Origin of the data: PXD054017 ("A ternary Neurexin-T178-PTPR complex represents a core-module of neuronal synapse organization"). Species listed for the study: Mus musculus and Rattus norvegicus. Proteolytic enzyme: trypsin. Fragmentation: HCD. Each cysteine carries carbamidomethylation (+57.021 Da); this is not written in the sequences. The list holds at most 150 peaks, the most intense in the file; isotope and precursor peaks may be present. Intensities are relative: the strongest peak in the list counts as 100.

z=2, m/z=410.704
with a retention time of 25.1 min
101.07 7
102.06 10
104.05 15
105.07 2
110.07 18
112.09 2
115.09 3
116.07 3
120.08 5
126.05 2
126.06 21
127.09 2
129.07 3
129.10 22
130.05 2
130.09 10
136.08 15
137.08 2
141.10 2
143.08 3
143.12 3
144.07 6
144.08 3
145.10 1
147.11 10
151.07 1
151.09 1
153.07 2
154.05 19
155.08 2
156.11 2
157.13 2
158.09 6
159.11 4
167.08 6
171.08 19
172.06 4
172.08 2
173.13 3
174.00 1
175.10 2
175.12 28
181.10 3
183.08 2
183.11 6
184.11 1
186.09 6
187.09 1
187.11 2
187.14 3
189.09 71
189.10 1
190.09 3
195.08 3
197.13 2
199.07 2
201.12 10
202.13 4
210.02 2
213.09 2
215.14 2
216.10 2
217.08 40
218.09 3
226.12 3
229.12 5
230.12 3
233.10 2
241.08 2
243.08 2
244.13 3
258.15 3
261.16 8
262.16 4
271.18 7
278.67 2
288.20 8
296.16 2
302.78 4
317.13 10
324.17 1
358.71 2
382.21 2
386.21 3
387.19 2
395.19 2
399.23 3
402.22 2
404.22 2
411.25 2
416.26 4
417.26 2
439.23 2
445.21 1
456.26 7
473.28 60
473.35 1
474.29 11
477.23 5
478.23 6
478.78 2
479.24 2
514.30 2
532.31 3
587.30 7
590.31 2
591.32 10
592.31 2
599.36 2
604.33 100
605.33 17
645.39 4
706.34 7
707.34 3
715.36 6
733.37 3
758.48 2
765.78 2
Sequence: SEMGQLR (prob. 99%)
Modified residues: none; Molecular formula: C32H57N11O12S; Theoretical neutral mass: 819.3909 Da; Share of listed intensity explained: 54%; Backbone bonds with an ion: 6 of 6
Fragment annotation: imm Q 101.07, imm E 102.06, imm M 104.05, imm R-NH3 112.09, y1-NH3+ 158.09, y1+ 175.12, int GQ 186.09, int GQ iso1 187.09, a2+ 189.09, a2+ iso1 190.09, b2-H2O+ 199.07, b2+ 217.08, b2+ iso1 218.09, y2-NH3+ 271.18, y2+ 288.20, int MGQ 317.13, y3-NH3+ 399.23, y3+ 416.26, y4-NH3+ 456.26, y4+ 473.28, y4+ iso1 474.29, y5-NH3+ 587.30, y5+ 604.33, y5+ iso1 605.33, y6-H2O+ 715.36, y6+ 733.37